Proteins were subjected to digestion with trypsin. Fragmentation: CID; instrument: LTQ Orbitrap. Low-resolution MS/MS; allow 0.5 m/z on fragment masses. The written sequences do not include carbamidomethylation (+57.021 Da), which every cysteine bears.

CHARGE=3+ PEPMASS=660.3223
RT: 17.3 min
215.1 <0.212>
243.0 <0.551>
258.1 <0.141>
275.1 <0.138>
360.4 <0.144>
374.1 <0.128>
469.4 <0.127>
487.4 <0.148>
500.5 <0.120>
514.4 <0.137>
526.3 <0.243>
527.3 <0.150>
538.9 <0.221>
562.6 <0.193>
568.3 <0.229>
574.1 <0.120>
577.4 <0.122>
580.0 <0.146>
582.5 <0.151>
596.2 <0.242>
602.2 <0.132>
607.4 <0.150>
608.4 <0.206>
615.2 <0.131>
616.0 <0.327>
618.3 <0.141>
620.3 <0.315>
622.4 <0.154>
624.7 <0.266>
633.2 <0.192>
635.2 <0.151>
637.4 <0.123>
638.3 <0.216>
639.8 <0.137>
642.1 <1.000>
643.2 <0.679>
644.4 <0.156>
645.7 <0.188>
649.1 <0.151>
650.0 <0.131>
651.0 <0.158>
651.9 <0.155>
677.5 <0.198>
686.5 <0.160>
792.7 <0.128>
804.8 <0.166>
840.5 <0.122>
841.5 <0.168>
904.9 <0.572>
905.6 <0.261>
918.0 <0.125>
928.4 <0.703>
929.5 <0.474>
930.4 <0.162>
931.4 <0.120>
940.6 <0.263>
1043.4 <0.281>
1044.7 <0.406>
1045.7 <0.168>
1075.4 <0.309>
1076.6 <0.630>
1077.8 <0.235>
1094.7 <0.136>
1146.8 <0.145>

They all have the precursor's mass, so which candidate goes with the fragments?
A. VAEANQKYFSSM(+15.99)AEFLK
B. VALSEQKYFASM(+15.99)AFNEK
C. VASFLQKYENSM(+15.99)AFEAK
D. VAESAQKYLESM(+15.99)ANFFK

A (VAEANQKYFSSM(+15.99)AEFLK). Per candidate, the matched b and y ions number 11 for A, 6 for B, 4 for C and 5 for D.

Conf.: 0.95
Matched peaks: 526.3 is b9²⁺, 596.2 is b6-NH3, 607.4 is y5, 620.3 is y10²⁺, 804.8 is y13²⁺, 840.5 is y14²⁺, 841.5 is y7, 904.9 is y15²⁺, 928.4 is y8, 929.5 is y8 M+1, 940.6 is y16²⁺, 1075.4 is y9